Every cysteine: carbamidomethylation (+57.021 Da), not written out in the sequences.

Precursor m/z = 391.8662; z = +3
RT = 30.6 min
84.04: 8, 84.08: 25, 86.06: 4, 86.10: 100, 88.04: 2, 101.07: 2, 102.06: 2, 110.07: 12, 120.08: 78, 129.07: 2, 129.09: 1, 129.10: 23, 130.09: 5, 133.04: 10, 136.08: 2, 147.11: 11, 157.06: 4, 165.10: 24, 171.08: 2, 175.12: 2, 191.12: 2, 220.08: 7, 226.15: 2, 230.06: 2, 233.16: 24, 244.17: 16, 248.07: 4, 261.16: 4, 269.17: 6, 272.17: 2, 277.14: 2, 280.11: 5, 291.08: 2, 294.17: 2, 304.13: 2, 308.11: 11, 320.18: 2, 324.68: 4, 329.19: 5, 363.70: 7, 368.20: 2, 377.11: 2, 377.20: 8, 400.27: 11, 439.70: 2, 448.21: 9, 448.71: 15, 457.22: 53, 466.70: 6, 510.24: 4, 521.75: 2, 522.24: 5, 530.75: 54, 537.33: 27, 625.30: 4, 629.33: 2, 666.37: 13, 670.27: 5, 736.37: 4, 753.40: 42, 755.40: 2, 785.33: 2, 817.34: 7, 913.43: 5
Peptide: LFCSEHRPK, confident
Modified residues: only the fixed ones
Molecular formula: C51H80N16O14S
Theoretical neutral mass: 1172.5761 Da
Precursor error: +0.6 ppm
Cleavages seen: 8 of 8
Organism: Homo sapiens
Annotated peaks:
* 84.04 = E-H2O immonium
* 84.08 = K-NH3 immonium
* 86.10 = L/I immonium
* 102.06 = E immonium
* 110.07 = H immonium
* 120.08 = F immonium
* 129.10 = y1-H2O
* 130.09 = y1-NH3
* 133.04 = C(cam) immonium
* 147.11 = y1
* 220.08 = internal CS-CO
* 226.15 = y2-H2O
* 230.06 = internal CS-H2O
* 233.16 = a2
* 244.17 = y2
* 248.07 = internal CS
* 261.16 = b2
* 269.17 = y4^2+
* 280.11 = internal FC-CO
* 294.17 = internal HR
* 308.11 = internal FC
* 324.68 = y5-H2O^2+
* 368.20 = y6-H2O^2+
* 377.11 = internal CSE
* 377.20 = y6^2+
* 400.27 = y3
* 448.21 = y7-H2O^2+
* 448.71 = y7-NH3^2+
* 457.22 = y7^2+
* 510.24 = internal SEHR
* 521.75 = y8-H2O^2+
* 522.24 = y8-NH3^2+
* 530.75 = y8^2+
* 537.33 = y4
* 666.37 = y5
* 736.37 = y6-NH3
* 753.40 = y6
* 913.43 = y7

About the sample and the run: The biological material was derived from Homo sapiens. Sample details: material: lung tissue; clinical group: lung adenocarcinoma tumor; method: nanoLC-MS/MS, Q Exactive Plus, data-dependent, label-free. The experiment used HCD for fragmentation.